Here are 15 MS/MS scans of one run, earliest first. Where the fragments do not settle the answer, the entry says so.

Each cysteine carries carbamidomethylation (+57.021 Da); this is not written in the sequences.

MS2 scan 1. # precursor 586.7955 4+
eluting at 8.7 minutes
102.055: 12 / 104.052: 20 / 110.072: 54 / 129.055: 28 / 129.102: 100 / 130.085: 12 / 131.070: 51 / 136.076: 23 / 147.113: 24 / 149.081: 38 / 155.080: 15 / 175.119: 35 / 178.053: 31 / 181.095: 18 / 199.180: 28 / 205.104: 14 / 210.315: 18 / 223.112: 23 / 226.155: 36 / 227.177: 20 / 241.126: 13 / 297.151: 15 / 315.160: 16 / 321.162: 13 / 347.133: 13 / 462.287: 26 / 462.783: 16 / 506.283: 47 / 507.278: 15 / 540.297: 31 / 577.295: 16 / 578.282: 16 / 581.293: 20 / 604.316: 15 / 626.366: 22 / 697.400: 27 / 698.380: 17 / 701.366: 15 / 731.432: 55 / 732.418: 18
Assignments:
175.119 → y1 +R
506.283 → y4 +PPH
731.432 → y6 +PK
540.297 → y10^2+
104.052 → M immonium
110.072 → H immonium
Proposed peptide: MPGGPKPGGGPGM[+15.9949]GAPGGHPKPPHR, 30% or M[+15.9949]PGGPKPGGGPGMGAPGGHPKPPHR, 25%
Localization is not certain.

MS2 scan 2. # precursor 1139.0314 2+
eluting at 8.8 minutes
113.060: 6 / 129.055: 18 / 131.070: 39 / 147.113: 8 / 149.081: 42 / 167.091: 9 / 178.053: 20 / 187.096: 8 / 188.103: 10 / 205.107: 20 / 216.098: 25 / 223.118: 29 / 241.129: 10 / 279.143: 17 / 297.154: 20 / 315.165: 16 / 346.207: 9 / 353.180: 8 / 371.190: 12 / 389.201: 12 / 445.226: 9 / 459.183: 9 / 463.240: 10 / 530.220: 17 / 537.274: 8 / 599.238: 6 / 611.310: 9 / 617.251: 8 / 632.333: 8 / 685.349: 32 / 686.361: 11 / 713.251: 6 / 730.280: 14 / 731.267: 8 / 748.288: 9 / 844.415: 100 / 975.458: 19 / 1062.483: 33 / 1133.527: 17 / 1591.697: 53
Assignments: nothing assigned
Proposed peptide: not identified

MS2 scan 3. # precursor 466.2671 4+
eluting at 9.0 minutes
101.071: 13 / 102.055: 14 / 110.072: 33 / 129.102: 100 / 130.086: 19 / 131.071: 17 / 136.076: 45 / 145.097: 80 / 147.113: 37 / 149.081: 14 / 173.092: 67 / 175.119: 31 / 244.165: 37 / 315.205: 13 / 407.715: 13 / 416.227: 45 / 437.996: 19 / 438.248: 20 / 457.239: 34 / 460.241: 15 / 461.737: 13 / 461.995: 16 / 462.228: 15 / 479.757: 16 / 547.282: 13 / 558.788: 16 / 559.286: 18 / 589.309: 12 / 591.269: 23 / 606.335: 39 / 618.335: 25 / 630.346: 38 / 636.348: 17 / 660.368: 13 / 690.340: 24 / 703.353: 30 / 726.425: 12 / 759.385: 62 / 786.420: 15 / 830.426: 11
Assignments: nothing assigned
Proposed peptide: no peptide assigned

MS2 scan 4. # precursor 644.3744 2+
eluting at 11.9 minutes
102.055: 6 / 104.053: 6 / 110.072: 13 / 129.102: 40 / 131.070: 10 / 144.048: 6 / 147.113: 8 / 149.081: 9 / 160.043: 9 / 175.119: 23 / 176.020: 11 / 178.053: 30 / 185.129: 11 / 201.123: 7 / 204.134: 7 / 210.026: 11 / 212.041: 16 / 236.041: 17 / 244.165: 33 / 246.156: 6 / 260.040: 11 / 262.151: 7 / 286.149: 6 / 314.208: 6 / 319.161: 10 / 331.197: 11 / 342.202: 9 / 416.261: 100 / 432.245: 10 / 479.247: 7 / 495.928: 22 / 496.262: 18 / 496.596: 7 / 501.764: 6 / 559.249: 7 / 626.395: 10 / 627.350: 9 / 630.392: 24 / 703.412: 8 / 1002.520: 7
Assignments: nothing assigned
Proposed peptide: unidentified

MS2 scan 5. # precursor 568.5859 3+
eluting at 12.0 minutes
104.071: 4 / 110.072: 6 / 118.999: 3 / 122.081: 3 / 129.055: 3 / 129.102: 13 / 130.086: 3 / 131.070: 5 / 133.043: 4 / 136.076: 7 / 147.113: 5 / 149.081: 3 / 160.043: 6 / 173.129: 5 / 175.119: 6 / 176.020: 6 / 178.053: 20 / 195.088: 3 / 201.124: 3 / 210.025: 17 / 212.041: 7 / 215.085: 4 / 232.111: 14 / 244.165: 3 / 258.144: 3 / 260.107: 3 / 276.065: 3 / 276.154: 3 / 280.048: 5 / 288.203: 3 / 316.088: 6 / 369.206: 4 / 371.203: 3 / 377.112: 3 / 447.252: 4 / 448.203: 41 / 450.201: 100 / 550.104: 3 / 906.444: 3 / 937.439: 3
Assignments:
147.113 → y1 +K
276.154 → y2 +E
260.107 → b2 +CV
129.102 → y1-H2O
130.086 → y1-NH3
258.144 → y2-H2O
133.043 → a1
232.111 → a2
110.072 → H immonium
Proposed peptide: CVCDTPASLHTADEK, 55%

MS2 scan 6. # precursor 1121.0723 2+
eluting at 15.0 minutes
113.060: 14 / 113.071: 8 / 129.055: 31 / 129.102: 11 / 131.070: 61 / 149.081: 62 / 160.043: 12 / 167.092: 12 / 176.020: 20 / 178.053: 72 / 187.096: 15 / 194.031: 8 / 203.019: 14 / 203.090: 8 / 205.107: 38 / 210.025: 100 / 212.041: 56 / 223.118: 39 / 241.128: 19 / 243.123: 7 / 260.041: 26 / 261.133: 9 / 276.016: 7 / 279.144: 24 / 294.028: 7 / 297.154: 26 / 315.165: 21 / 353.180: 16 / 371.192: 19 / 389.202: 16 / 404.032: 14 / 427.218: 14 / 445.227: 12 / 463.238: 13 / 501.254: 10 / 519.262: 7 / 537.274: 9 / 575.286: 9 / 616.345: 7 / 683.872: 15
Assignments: nothing assigned
Proposed peptide: unidentified

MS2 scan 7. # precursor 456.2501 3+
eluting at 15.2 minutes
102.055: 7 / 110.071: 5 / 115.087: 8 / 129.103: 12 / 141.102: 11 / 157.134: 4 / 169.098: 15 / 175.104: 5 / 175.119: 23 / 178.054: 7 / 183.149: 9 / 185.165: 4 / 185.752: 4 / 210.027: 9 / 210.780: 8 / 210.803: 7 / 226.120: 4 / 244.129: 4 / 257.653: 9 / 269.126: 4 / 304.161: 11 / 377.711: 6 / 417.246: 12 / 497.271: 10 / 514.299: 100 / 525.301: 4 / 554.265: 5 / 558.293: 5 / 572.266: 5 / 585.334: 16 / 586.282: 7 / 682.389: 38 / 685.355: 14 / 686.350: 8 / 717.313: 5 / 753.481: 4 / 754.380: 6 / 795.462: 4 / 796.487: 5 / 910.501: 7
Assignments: nothing assigned
Proposed peptide: unknown

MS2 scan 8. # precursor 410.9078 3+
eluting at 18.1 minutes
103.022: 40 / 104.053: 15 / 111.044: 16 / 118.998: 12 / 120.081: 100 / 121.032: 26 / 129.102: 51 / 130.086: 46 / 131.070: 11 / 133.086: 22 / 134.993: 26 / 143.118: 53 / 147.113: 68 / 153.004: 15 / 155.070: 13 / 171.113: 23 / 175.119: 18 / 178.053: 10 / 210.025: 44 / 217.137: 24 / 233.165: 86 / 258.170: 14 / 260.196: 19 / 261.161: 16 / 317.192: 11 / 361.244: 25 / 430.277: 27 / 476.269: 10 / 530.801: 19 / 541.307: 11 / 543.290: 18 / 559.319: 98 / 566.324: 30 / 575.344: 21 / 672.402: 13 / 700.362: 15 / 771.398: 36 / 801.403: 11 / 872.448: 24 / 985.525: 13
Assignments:
147.113 → y1 +K
260.196 → y2 +L
361.244 → y3 +T
476.269 → y4 +D
530.801 → y9^2+
566.324 → y10^2+ +A
171.113 → b2 +VA
129.102 → y1-H2O
130.086 → y1-NH3
143.118 → a2
Proposed peptide: VALRSDLDTLK, 99%
Mods: none; Elemental formula: C53H95N15O18; Error: +2.9 ppm; Share of listed intensity explained: 30%; Order not shown by the fragments: L3-L7

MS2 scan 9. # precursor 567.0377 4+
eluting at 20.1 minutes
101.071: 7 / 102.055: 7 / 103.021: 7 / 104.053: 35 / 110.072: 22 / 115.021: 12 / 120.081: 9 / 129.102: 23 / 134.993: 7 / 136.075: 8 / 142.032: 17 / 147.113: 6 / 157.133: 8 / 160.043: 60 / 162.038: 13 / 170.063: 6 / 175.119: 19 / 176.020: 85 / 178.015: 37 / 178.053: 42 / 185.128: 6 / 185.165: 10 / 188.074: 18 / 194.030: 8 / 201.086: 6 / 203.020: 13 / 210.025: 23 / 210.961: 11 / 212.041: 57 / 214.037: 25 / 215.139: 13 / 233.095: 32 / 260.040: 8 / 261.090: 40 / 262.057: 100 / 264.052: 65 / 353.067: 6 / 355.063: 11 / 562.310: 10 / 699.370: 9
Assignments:
175.119 → y1 +R
562.310 → y4 +QMK
699.370 → y5 +H
261.090 → b2 +ME
233.095 → a2
101.071 → Q immonium
102.055 → E immonium
104.053 → M immonium
110.072 → H immonium
Proposed peptide: MELAEAHSARDELLHQMKR, 60%

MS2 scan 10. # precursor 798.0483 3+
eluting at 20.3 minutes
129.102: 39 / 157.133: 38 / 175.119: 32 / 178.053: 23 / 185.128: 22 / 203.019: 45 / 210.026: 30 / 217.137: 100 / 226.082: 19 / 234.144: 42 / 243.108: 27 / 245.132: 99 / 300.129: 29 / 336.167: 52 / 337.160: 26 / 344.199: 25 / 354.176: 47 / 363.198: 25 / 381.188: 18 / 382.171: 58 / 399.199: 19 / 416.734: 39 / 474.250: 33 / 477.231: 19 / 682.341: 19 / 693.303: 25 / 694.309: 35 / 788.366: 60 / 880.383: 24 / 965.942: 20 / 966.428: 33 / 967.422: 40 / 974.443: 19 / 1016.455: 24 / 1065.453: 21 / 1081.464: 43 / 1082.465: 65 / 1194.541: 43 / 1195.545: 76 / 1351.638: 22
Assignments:
175.119 → y1 +R
363.198 → y3 +TS
416.734 → y7^2+
474.250 → y8^2+ +D
682.341 → y11^2+ +RME
974.443 → y16^2+
245.132 → b2 +ML
344.199 → b3 +V
1016.455 → y17-NH3^2+
217.137 → a2
Proposed peptide: MLVTPENEDRMEDRLAETSR, 90%
Mods: none; Elemental formula: C96H162N30O37S2; Error: +3.0 ppm; Share of listed intensity explained: 28%; Order not shown by the fragments: M1-L2, P5-D9, R10-E12, R14-E17, T18-S19

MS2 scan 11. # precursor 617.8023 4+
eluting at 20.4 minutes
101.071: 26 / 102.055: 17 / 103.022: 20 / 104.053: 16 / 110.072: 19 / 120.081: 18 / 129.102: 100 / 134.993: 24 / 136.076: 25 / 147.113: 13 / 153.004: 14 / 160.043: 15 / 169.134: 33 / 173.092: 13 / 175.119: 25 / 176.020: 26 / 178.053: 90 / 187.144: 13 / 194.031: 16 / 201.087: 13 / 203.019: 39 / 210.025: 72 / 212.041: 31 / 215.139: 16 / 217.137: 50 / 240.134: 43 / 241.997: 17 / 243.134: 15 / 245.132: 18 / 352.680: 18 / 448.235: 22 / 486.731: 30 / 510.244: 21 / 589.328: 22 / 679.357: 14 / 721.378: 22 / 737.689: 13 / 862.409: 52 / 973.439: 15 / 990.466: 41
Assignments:
175.119 → y1 +R
679.357 → y5
737.689 → y18^3+
240.134 → b2-H2O
102.055 → a1
101.071 → Q immonium
104.053 → M immonium
110.072 → H immonium
Proposed peptide: EKLEAEMEAARHEHQLM[+15.9949]LMR, 35% or EKLEAEMEAARHEHQLMLM[+15.9949]R, 25%
Localization is not certain.

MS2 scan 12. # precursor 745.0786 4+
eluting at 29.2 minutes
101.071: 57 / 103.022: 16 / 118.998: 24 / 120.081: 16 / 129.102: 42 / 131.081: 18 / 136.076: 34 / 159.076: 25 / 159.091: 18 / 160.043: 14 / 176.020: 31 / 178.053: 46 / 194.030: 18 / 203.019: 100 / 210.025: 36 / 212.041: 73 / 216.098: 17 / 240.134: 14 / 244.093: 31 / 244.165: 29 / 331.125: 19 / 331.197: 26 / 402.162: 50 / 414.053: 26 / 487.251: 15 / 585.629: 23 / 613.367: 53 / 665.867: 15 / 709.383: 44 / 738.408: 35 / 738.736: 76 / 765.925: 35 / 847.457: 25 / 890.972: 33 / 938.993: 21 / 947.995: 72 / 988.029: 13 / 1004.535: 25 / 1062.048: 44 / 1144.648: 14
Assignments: nothing assigned
Proposed peptide: none found

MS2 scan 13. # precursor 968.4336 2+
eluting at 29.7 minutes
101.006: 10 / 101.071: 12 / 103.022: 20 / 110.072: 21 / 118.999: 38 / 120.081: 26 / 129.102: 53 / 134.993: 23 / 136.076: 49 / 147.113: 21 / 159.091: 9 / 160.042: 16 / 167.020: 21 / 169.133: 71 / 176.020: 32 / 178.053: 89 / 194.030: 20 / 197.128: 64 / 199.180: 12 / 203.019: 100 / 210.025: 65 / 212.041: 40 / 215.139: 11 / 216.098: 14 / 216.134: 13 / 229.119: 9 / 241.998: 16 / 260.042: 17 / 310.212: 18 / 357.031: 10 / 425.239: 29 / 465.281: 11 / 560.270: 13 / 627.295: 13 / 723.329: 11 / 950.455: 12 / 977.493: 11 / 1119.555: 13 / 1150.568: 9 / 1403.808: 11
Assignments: nothing assigned
Proposed peptide: none found

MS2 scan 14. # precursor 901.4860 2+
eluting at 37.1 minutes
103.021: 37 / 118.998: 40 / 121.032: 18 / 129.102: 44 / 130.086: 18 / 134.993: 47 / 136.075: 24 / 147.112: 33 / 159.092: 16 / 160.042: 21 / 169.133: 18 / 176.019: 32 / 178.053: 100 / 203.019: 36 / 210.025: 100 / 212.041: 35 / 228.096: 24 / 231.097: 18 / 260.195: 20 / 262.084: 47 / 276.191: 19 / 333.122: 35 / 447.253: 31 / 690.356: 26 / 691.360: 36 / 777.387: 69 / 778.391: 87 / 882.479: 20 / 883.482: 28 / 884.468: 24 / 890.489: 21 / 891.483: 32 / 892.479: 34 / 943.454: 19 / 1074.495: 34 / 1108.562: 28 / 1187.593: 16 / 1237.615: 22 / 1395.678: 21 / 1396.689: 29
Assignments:
147.112 → y1 +K
260.195 → y2 +L
943.454 → b9
1074.495 → b10 +M
1187.593 → b11 +L
129.102 → y1-H2O
130.086 → y1-NH3
892.479 → p-H2O^2+
136.075 → Y immonium
Proposed peptide: [-17.0265]-QARPTYATAMLQNLLK, 90%
Mods: cyclisation to pyroglutamate on the N-terminus; Elemental formula: C80H132N22O23S; Error: +1.0 ppm; Share of listed intensity explained: 18%; Order not shown by the fragments: Q1-A9, Q12-L14

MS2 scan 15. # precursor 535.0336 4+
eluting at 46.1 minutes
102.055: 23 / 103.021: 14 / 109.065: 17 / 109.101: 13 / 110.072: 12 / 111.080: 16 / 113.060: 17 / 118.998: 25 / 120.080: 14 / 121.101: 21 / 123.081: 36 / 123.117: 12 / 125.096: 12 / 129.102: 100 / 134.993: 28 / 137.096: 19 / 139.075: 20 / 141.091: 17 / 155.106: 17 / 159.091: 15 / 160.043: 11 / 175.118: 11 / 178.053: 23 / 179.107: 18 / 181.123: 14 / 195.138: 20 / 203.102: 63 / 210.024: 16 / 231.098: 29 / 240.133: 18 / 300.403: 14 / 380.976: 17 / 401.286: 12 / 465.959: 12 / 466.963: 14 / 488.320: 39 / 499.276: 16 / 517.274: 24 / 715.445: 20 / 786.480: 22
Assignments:
175.118 → y1 +R
401.286 → y3 +LL
488.320 → y4 +S
715.445 → y6 +NL
786.480 → y7 +A
231.098 → b2 +TE
203.102 → a2
102.055 → E immonium
120.080 → F immonium
Proposed peptide: TEEKISDSEGFKANLSLLR, 90%
Mods: none; Elemental formula: C92H153N25O33; Error: -0.5 ppm; Share of listed intensity explained: 27%; Order not shown by the fragments: T1-E2, E3-K12, N14-L15

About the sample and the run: Sample organism: Mus musculus. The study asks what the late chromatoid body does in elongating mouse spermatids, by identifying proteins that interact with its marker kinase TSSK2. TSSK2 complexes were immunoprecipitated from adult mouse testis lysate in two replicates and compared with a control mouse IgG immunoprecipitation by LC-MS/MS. The sample: strain: C57BL/6; material: testis lysate; treatment: anti-TSSK2 immunoprecipitation; extract: co-immunoprecipitation on Protein G beads. The peptides result from digestion with trypsin. The measurements used Q Exactive HF as the mass spectrometer and HCD for fragmentation.